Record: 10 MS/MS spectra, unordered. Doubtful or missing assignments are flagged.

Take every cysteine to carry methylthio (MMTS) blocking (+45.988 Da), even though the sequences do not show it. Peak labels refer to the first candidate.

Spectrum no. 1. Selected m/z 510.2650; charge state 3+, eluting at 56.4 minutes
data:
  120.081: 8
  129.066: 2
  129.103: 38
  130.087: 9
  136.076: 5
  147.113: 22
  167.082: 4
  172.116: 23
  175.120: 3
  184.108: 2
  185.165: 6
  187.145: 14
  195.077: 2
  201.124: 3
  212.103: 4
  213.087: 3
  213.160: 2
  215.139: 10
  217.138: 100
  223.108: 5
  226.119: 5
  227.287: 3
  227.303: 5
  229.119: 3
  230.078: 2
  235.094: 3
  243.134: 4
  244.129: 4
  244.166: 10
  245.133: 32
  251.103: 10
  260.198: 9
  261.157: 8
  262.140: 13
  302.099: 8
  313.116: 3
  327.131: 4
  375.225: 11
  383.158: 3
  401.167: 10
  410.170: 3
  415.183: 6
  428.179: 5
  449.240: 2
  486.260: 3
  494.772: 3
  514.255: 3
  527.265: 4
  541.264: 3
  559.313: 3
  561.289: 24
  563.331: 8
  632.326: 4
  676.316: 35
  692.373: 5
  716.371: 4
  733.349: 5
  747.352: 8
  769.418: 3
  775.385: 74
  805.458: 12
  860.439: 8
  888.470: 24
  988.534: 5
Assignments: y1-H2O+ at 129.10, y1-NH3+ at 130.09, y1+ at 147.11, a2+ at 184.11, b2-NH3+ at 195.08, b2+ at 212.10, y2-NH3+ at 244.13, y2+ at 261.16, b3+ at 327.13, b4-H2O+ at 410.17, b4+ at 428.18, b8++ at 449.24, y8-NH3++ at 486.26, y8++ at 494.77, b5+ at 541.26, y5+ at 632.33, y12++ at 716.37, y6+ at 747.35, y7+ at 860.44, y8+ at 988.53
Best match: PNDTIKLDLEENK
Estimated confidence: confident, 99%

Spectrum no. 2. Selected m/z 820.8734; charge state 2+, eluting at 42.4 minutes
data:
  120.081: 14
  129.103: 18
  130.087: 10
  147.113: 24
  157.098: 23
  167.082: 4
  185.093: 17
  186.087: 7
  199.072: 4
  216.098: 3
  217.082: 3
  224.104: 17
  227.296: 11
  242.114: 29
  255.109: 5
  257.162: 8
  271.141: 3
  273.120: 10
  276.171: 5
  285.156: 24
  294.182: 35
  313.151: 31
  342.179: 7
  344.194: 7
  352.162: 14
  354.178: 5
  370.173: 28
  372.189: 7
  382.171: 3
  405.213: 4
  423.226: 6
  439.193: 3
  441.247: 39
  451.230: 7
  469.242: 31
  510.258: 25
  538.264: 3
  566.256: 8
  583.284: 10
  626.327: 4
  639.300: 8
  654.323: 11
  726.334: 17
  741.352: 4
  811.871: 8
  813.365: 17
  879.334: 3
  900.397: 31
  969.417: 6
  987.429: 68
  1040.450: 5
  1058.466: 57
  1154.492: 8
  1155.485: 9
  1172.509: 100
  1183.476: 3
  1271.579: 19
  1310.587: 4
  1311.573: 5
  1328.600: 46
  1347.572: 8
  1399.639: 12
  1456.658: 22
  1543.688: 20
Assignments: imm. F at 120.08, y1-H2O+ at 129.10, y1-NH3+ at 130.09, y1+ at 147.11, a2+ at 157.10, b2-H2O+ at 167.08, b2+ at 185.09, internal NA at 186.09, internal SE-H2O at 199.07, internal SGA at 216.10, internal SE at 217.08, b3-H2O+ at 224.10, b3+ at 242.11, internal NAS-H2O at 255.11, internal GVN at 271.14, internal NAS at 273.12, y2-H2O+ at 276.17, a4+ at 285.16, y2+ at 294.18, b4+ at 313.15, a5+ at 342.18, b5-H2O+ at 352.16, b5+ at 370.17, internal VNAS at 372.19, y3-H2O+ at 405.21, y3+ at 423.23, a6+ at 441.25, b6-H2O+ at 451.23, b6+ at 469.24, y4+ at 510.26, b7-NH3+ at 566.26, b7+ at 583.28, a8+ at 626.33, y5+ at 639.30, b8+ at 654.32, y6+ at 726.33, b9+ at 741.35, precursor-H2O++ at 811.87, y7+ at 813.37, y8+ at 900.40, y9-H2O+ at 969.42, y9+ at 987.43, y10-H2O+ at 1040.45, y10+ at 1058.47, y11-H2O+ at 1154.49, y11-NH3+ at 1155.49, y11+ at 1172.51, y12+ at 1271.58, y13-H2O+ at 1310.59, y13-NH3+ at 1311.57, y13+ at 1328.60, b15+ at 1347.57, y14+ at 1399.64, y15+ at 1456.66, y16+ at 1543.69
Best match: PSGAGVNASSSSESEFK
Estimated confidence: confident, 99%

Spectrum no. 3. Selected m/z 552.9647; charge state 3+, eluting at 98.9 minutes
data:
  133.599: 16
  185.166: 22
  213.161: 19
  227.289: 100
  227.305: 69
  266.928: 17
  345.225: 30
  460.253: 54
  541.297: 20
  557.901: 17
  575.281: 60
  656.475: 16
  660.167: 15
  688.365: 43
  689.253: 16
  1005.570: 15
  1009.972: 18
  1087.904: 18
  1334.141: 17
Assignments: a2+ at 185.17, b2+ at 213.16, y3+ at 345.23, y4+ at 460.25, b5+ at 541.30, y5+ at 575.28, y6+ at 688.37
Best match: LVQEAVDTLLDN[Deamidated]GIR
Estimated confidence: fairly confident, 90%

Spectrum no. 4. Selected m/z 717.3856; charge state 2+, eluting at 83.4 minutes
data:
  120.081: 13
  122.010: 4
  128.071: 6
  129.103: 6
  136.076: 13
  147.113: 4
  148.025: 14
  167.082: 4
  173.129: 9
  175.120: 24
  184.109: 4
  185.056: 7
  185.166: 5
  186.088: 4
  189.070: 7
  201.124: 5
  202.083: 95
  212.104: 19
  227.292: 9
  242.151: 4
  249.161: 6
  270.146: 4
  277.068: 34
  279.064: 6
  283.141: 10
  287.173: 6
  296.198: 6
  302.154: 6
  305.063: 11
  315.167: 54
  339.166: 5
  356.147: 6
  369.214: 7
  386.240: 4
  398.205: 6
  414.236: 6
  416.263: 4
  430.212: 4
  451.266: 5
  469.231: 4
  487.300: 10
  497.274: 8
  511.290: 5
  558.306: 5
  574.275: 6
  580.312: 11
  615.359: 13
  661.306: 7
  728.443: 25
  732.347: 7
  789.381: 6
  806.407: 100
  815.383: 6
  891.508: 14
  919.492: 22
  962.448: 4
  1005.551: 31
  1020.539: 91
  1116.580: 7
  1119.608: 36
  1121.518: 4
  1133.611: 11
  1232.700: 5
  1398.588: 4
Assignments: imm. Y at 136.08, internal VT-CO at 173.13, y1+ at 175.12, b2-NH3+ at 185.06, internal VT at 201.12, b2+ at 202.08, a3+ at 287.17, b3+ at 315.17, internal PEE at 356.15, a4+ at 386.24, b4+ at 414.24, y3+ at 451.27, internal IPEE at 469.23, b5-H2O+ at 497.27, y4+ at 580.31, y6-NH3+ at 789.38, y6+ at 806.41, y7+ at 919.49, y8+ at 1020.54, y9+ at 1119.61, y10+ at 1232.70
Best match: SNLVTIPEEIYR
Estimated confidence: confident, 99%

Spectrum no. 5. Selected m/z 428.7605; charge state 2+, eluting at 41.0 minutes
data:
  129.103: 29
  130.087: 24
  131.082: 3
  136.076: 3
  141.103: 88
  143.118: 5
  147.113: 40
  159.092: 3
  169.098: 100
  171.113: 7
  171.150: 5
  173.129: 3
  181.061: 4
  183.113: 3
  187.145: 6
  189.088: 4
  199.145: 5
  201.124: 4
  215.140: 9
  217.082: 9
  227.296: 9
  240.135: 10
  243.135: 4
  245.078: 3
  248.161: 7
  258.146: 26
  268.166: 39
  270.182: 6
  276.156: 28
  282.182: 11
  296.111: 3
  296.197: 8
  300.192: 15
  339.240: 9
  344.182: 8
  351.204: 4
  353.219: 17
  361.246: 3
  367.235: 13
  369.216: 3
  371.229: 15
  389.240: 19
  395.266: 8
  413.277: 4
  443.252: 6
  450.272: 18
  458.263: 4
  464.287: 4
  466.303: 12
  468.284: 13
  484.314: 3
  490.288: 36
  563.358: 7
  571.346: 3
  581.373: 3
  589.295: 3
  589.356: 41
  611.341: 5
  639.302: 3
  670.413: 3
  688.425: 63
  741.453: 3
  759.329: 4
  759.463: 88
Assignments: y1-H2O+ at 129.10, y1-NH3+ at 130.09, a2+ at 141.10, internal AV-CO at 143.12, y1+ at 147.11, b2+ at 169.10, internal AV at 171.11, internal VV-CO at 171.15, internal VT-CO at 173.13, internal VT-H2O at 183.11, internal TI-CO at 187.15, internal VV at 199.15, internal VT at 201.12, internal TI at 215.14, internal IE at 243.14, y2-H2O+ at 258.15, b3+ at 268.17, internal AVV at 270.18, y2+ at 276.16, internal VVT-H2O at 282.18, internal VVT at 300.19, a4+ at 339.24, internal TIE at 344.18, b4+ at 367.24, y3-H2O+ at 371.23, y3+ at 389.24, internal VVTI at 413.28, internal VTIE at 443.25, b5-H2O+ at 450.27, b5+ at 468.28, y4+ at 490.29, b6-H2O+ at 563.36, y5-H2O+ at 571.35, b6+ at 581.37, y5+ at 589.36, y6-H2O+ at 670.41, y6+ at 688.43, y7-H2O+ at 741.45, y7+ at 759.46
Best match: PAVVTIEK
Estimated confidence: confident, 99%

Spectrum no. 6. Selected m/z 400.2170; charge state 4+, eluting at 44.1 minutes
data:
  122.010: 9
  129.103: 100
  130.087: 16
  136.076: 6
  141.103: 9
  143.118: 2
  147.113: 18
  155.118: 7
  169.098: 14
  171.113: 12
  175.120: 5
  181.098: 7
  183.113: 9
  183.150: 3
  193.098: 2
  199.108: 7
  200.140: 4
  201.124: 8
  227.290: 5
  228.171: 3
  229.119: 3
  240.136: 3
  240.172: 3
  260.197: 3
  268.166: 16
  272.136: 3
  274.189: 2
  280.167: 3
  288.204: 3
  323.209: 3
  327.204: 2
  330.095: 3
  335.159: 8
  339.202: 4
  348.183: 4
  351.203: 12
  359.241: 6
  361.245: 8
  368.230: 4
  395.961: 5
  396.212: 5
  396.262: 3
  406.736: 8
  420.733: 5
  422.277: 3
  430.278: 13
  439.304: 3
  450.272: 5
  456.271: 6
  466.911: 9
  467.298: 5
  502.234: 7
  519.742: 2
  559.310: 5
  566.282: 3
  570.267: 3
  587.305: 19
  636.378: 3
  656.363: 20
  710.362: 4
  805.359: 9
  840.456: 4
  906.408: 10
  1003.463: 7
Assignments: y1-H2O+ at 129.10, y1-NH3+ at 130.09, y1+ at 147.11, b2-NH3+ at 183.11, b2+ at 200.14, internal APA at 240.14, y2+ at 260.20, internal PAV at 268.17, b3-NH3+ at 280.17, internal KPT at 327.20, internal CPT[Dehydrated] at 330.10, internal APAV at 339.20, b4-NH3+ at 351.20, y3+ at 361.25, b4+ at 368.23, precursor-NH3++++ at 395.96, precursor-NH3++++ isotope at 396.21, internal PAVK at 396.26, a5+ at 439.30, b5-NH3+ at 450.27, y13+++ at 466.91, b5+ at 467.30, y9++ at 502.23, y5+ at 559.31, y10++ at 566.28, y6+ at 656.36, y7+ at 805.36, y8+ at 906.41, y9+ at 1003.46
Best match: KAPAVKPTCPT[Dehydrated]DTLK
Estimated confidence: tentative, 55%
Alternatives: KAPAVKPTCPTD[Dehydrated]TLK (doubtful, 30%)
These differ only in where the modification sits.

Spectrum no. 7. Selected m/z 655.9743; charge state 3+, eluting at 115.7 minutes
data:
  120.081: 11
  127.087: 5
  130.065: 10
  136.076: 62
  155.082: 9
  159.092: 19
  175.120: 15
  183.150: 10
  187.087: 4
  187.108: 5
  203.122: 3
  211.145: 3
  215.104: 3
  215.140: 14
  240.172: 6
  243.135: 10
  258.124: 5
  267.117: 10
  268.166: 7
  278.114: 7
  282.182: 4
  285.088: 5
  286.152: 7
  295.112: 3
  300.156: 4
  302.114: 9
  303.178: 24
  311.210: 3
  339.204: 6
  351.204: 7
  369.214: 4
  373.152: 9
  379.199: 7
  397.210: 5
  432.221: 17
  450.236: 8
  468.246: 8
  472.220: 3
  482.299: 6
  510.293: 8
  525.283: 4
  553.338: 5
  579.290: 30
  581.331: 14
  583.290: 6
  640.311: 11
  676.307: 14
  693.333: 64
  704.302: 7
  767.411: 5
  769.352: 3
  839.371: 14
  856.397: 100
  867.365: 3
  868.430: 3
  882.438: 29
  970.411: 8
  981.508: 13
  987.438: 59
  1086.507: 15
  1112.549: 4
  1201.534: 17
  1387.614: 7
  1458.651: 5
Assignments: imm. F at 120.08, internal GP-CO at 127.09, imm. Y at 136.08, internal GP at 155.08, imm. W at 159.09, y1+ at 175.12, internal PI-CO at 183.15, internal PI at 211.15, a2+ at 215.14, b2+ at 243.14, internal MY-CO at 267.12, internal GPI at 268.17, internal YN at 278.11, internal PIA at 282.18, y2-NH3+ at 286.15, internal MY at 295.11, b3+ at 300.16, y2+ at 303.18, internal GPIA at 339.20, a4+ at 369.21, b4-H2O+ at 379.20, b4+ at 397.21, y3+ at 432.22, a5+ at 482.30, b5+ at 510.29, a6+ at 553.34, y4+ at 579.29, b6+ at 581.33, y5-NH3+ at 676.31, y5+ at 693.33, y6-NH3+ at 839.37, y6+ at 856.40, y7-NH3+ at 970.41, y7+ at 987.44, y8+ at 1086.51
Best match: LEGPIAW[Oxidation]D[Dehydrated]VMYNFEQR
Estimated confidence: fairly confident, 90%

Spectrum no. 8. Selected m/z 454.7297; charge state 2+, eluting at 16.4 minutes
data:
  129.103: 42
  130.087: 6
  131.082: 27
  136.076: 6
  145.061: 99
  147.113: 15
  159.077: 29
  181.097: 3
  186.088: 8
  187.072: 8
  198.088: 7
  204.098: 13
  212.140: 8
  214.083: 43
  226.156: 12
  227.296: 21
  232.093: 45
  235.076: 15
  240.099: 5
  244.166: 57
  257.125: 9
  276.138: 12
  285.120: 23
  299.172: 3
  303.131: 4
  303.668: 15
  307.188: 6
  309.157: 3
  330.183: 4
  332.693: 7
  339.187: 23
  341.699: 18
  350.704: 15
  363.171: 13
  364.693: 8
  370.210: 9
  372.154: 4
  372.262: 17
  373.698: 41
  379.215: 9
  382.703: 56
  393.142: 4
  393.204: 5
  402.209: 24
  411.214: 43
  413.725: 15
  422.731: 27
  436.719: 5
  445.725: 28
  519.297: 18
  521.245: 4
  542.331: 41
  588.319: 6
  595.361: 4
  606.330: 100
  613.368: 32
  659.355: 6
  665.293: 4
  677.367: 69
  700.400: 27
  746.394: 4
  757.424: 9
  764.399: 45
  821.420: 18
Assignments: y1-H2O+ at 129.10, y1-NH3+ at 130.09, internal SA-CO at 131.08, b2+ at 145.06, y1+ at 147.11, internal SA at 159.08, a3+ at 204.10, b3-H2O+ at 214.08, y2-H2O+ at 226.16, b3+ at 232.09, internal SM[Oxidation] at 235.08, y2+ at 244.17, internal M[Oxidation]K at 276.14, b4-H2O+ at 285.12, b4+ at 303.13, y5++ at 303.67, y6-CH4SO++ at 307.19, y6-H2O++ at 330.18, y6++ at 339.19, y7-CH4SO++ at 350.70, internal SM[Oxidation]K at 363.17, b5-H2O+ at 372.15, y3+ at 372.26, y7-H2O++ at 373.70, y8-CH4SO++ at 379.22, y7++ at 382.70, internal SASM[Oxidation] at 393.14, y8-H2O++ at 402.21, y8++ at 411.21, precursor-CH4SO++ at 422.73, precursor-H2O++ at 445.73, y4+ at 519.30, y5-CH4SO+ at 542.33, y5-H2O+ at 588.32, y5+ at 606.33, y6-CH4SO+ at 613.37, y6-H2O+ at 659.36, b7+ at 665.29, y6+ at 677.37, y7-CH4SO+ at 700.40, y7-H2O+ at 746.39, y8-CH4SO+ at 757.42, y7+ at 764.40, y8+ at 821.42
Best match: SGSASM[Oxidation]KPK
Estimated confidence: confident, 99%

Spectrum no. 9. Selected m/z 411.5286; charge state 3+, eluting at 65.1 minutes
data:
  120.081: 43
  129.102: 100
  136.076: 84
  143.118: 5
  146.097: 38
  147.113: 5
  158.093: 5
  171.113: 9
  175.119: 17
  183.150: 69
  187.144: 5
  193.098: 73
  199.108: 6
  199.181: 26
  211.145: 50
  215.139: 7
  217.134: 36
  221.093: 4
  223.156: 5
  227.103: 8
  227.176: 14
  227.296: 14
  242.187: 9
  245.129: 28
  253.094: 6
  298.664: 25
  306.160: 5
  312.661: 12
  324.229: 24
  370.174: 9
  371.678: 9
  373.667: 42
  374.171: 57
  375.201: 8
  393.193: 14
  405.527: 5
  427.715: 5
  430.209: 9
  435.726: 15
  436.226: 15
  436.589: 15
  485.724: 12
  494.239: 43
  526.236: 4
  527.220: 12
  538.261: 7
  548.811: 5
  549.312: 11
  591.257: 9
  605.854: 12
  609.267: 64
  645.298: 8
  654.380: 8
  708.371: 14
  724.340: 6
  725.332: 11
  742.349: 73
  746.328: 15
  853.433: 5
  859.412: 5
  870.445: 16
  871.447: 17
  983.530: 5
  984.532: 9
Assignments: imm. F at 120.08, a1+ at 146.10, y1-NH3+ at 158.09, y1+ at 175.12, a2+ at 217.13, b2+ at 245.13, y2+ at 306.16, b5++ at 312.66, b6++ at 370.17, y6++ at 373.67, b3+ at 374.17, y3+ at 393.19, precursor-H2O+++ at 405.53, y7++ at 430.21, y8-H2O++ at 485.72, y4+ at 494.24, y5-H2O+ at 591.26, y5+ at 609.27, y6+ at 746.33, y7+ at 859.41
Best match: [Delta:H(2)C(2)]-FAELHDTSMR
Estimated confidence: fairly confident, 85%

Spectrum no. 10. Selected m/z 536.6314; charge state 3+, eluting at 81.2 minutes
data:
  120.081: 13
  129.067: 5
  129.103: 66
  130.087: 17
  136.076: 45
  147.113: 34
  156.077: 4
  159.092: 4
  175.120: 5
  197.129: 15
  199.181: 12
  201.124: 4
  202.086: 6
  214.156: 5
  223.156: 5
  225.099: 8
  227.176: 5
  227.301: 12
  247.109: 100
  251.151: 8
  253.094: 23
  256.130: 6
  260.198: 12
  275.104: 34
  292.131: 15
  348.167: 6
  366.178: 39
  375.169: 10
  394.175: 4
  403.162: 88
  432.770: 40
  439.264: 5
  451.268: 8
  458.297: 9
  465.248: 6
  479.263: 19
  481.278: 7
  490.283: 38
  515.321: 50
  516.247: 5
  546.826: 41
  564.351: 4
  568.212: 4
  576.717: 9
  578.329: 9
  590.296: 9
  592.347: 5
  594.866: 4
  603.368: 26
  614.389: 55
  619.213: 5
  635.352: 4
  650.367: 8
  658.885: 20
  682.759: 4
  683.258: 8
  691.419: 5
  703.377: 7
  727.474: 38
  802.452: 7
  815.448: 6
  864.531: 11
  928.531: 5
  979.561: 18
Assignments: y1-H2O+ at 129.10, y1-NH3+ at 130.09, imm. Y at 136.08, y1+ at 147.11, internal II-CO at 199.18, internal HL-CO at 223.16, internal DH-CO at 225.10, internal II at 227.18, a2+ at 247.11, internal HL at 251.15, internal DH at 253.09, internal GPT at 256.13, y2+ at 260.20, b2+ at 275.10, internal YQ at 292.13, internal IDH at 366.18, a3+ at 375.17, b3+ at 403.16, y8++ at 432.77, y4+ at 458.30, internal DHLV at 465.25, internal IIDH at 479.26, y9-H2O++ at 481.28, y9++ at 490.28, y5+ at 515.32, b4+ at 516.25, y10++ at 546.83, y11++ at 603.37, y6+ at 614.39, y12-NH3++ at 658.89, y7+ at 727.47, y8+ at 864.53, y9+ at 979.56
Best match: [Glu->pyro-Glu]-EYQIIDHLVGPTLK
Estimated confidence: leaning, 75%

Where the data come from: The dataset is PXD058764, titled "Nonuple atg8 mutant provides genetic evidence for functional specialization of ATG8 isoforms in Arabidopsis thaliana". Biological source: Arabidopsis thaliana. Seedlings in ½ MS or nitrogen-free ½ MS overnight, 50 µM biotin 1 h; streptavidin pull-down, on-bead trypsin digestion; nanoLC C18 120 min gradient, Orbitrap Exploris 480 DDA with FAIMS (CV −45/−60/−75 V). Sample conditions: strain: Col-0; material: seedlings, 7-day-old; extract: streptavidin pull-down of biotinylated proteins, on-bead trypsin digest. Proteolysis was carried out with trypsin. Run on Orbitrap Exploris 480, fragmented with HCD.